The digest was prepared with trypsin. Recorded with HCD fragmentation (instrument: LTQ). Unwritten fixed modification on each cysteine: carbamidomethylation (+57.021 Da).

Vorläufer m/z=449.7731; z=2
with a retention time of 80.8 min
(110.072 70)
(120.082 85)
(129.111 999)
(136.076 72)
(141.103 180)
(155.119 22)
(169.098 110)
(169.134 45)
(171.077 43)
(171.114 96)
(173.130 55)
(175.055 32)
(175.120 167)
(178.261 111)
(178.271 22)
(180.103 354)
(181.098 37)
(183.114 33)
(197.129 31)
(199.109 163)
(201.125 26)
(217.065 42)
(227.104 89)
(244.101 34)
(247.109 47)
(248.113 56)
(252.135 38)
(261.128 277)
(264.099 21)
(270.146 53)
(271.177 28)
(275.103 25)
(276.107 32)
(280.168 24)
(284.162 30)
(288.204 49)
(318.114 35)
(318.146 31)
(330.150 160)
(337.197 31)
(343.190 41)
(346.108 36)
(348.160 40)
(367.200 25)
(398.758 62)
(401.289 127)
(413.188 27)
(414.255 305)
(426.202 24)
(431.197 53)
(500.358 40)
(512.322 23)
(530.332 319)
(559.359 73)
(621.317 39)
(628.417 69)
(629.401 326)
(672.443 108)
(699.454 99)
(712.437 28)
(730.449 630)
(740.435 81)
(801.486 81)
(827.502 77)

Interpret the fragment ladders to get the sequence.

A precursor at m/z 449.7731 with charge 2+ means a neutral mass of 897.532 Da.

y series, C-terminal residue first, counted from water plus a proton (19.018):
y1 175.120: +156.102 = R
y2 288.204: +113.084 = L/I
y3 401.289: +113.085 = L/I
y4 530.332: +129.043 = E
y5 629.401: +99.069 = V
y6 730.449: +101.048 = T
y7 827.502: +97.053 = P
Subtracting the last y ion from MH+: 71.04 = A

For the b series, read from the N-terminus and start from a proton (1.007):
b2 169.098: +168.091 = tentatively A + P, order unknown
b3 270.146: +101.048 = T

Peptide matched to the spectrum: APTVEILR, computed mass 897.528 Da. The mass differences alone cannot distinguish L from I.

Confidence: secure, 99%
Assignments: 141.103 a2, 169.098 b2, 175.120 y1, 252.135 b3-H2O, 270.146 b3, 271.177 y2-NH3, 288.204 y2, 401.289 y3, 414.255 y7++, 512.322 y4-H2O, 530.332 y4, 629.401 y5, 712.437 y6-H2O, 730.449 y6, 827.502 y7